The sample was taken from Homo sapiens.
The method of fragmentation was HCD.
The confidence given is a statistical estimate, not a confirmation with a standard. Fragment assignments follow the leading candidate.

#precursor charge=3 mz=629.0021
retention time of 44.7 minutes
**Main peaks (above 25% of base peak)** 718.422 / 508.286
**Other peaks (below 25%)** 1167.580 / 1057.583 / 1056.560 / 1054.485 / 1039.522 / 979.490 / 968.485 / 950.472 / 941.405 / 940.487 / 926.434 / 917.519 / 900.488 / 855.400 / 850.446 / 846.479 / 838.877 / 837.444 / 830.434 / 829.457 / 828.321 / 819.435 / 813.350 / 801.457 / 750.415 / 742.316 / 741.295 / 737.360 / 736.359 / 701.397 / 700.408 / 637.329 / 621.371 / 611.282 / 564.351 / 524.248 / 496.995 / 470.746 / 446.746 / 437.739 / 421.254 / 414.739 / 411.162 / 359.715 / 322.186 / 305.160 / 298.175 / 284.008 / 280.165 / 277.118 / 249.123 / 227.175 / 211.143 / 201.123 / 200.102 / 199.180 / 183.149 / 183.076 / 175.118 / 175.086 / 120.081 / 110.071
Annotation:
y1 +R 175.12
y2 +F 322.19
y3 +V 421.25
y4 +S 508.29
y6 +PL 718.42
y6(2+) 359.72
y7 +Q 846.48
y8 +A 917.52
b2 +LI 227.18
b5 +LSH 564.35
b6 +G 621.37
b7 +E 750.42
b8 +S 837.44
b9 +M 968.49
b10 +A 1039.52
b11 +Q 1167.58
y2-17 305.16
y6-18 700.41
y6-17 701.40
y7-17 829.46
y7-18(2+) 414.74
y8-17 900.49
b8-18 819.44
b9-18 950.47
a2 199.18
a9 940.49
int(PL-28) 183.15
int(AQ) 200.10
int(LS) 201.12
int(PL) 211.14
int(PLS-18) 280.17
int(PLS) 298.18
int(SHGE) 411.16
imm(H) 110.07
imm(F) 120.08
Putative IDs:
- LILSHGESMAQPLSVFR 99%
Monoisotopic mass: 1883.9928 Da
Cleavages seen: 12 of 16
Species: Homo sapiens